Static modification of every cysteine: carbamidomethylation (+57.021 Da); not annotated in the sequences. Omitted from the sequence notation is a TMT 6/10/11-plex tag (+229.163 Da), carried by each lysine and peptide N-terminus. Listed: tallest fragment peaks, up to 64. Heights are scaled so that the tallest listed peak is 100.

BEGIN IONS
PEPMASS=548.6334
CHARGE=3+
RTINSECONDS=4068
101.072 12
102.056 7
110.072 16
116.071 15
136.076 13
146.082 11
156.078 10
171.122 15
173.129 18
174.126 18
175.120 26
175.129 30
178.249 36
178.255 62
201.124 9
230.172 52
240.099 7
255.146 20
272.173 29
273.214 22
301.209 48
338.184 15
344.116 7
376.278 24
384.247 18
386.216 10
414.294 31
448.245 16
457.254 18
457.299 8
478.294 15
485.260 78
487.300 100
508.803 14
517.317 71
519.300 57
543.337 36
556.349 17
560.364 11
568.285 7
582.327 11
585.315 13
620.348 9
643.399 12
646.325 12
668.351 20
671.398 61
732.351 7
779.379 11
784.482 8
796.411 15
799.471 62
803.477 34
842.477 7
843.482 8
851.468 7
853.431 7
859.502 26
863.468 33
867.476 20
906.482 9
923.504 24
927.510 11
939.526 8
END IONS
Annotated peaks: 175.120 is y1 +R, 272.173 is y2 +P, 386.216 is y3 +N, 457.254 is y4 +A, 585.315 is y5 +Q, 732.351 is y6 +M(ox), 301.209 is b1 +A, 414.294 is b2 +I, 543.337 is b3 +E, 671.398 is b4 +Q, 784.482 is b5 +I, 255.146 is y2-NH3, 568.285 is y5-NH3, 668.351 is y6-CH4SO, 796.411 is y7-CH4SO, 273.214 is a1, 643.399 is a4, 101.072 is Q immonium, 102.056 is E immonium, 230.172 is whole tag
Proposed peptide: AIEQIQM(ox)QANPR (99%)
Chemical formula: C66[13C]4H119N20[15N]O22S
Monoisotopic mass: 1642.8664 Da
Precursor mass error: +7.3 ppm
Share of listed intensity explained: 31%
Bonds covered: 11 of 11
Protein's organism: Desulfitobacterium hafniense
Measured neutral mass: 1642.878 Da

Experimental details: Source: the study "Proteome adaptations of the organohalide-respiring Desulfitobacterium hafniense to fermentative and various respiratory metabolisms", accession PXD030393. The analysed material came from Desulfitobacterium hafniense DCB-2. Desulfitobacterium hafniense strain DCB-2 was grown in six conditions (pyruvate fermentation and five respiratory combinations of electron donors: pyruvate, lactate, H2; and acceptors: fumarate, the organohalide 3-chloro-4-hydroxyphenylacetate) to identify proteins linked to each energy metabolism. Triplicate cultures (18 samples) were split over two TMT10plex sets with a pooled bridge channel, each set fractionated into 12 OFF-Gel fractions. Conditions of this sample: strain: DCB-2; material: cells; extract: OFF-Gel peptide fraction; fraction: 08. The proteins underwent trypsin digestion. Run on Orbitrap Fusion Lumos, fragmented with HCD.